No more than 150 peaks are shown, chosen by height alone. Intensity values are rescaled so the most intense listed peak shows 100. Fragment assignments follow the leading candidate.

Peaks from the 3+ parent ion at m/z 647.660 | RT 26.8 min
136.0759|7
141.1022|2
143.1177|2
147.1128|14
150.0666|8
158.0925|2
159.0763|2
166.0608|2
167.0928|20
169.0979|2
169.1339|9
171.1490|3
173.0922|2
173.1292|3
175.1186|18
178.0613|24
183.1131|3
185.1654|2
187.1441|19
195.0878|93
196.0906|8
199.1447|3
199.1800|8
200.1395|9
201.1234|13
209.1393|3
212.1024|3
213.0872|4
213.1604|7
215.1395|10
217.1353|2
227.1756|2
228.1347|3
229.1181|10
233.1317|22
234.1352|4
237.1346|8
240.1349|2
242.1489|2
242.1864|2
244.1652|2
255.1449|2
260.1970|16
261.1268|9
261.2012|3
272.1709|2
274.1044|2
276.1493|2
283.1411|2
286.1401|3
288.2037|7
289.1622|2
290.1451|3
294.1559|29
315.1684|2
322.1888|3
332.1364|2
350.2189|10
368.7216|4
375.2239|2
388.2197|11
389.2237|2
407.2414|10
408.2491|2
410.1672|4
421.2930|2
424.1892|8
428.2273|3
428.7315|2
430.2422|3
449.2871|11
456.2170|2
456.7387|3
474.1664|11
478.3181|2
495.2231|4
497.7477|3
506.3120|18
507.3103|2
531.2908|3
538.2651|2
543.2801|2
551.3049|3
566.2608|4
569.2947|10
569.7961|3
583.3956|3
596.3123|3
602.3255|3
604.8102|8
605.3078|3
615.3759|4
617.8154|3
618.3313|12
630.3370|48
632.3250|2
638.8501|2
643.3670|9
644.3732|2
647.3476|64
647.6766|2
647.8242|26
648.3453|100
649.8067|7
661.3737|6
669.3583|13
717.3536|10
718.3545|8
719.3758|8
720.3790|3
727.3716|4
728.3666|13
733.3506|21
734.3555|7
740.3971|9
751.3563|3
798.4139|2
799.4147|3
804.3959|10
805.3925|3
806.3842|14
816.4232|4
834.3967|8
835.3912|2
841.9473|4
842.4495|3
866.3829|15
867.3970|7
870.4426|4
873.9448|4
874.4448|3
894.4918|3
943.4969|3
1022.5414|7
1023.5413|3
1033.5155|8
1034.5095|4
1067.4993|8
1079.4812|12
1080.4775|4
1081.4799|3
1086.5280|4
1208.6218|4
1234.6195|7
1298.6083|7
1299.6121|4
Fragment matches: y1+ = 147.11, a2+ = 167.09, b2+ = 195.09, b2+ isotope = 196.09, y2-H2O+ = 242.19, y2+ = 260.20, y2+ isotope = 261.20, b3-H2O+ = 276.15, internal-GPQ = 283.14, b3+ = 294.16, b6++ = 322.19, internal-HVI = 350.22, y3+ = 375.22, b4+ = 407.24, b8++ = 428.23, b8++ isotope = 428.73, internal-HVIV = 449.29, b9++ = 456.74, internal-PNM[Oxidation]D = 474.17, internal-PDGPQ = 495.22, b5+ = 506.31, b5+ isotope = 507.31, internal-PDGPQA = 566.26, b11++ = 569.29, b11++ isotope = 569.80, b12++ = 604.81, b12++ isotope = 605.31, a6+ = 615.38, b6+ = 643.37, b6+ isotope = 644.37, y12++ = 649.81, y6-CH4SO+ = 669.36, y6+ = 733.35, y6+ isotope = 734.36, y7-CH4SO+ = 740.40, y7+ = 804.40, y7+ isotope = 805.39, y16-CH4SO++ = 841.95, y16-CH4SO++ isotope = 842.45, y16++ = 873.94, y16++ isotope = 874.44, y10+ = 1086.53, b12+ = 1208.62, y12+ = 1298.61, y12+ isotope = 1299.61
Top candidate: GHVIVHPDGPQAPNM[Oxidation]DLK
Estimated confidence: firm
Chemical formula: C84H133N25O26S
Calculated mass: 1939.9574 Da
Matched intensity: 35%
Cleavages seen: 12 of 17
From protein: Biosynthetic arginine decarboxylase (speA, Q1D8R4)
Protein positions: 55-72

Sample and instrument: The biological material was derived from Myxococcus xanthus DK 1622. Sample details: strain: DK1622 derivative. The protease here was trypsin. The mass spectrometer was Q Exactive.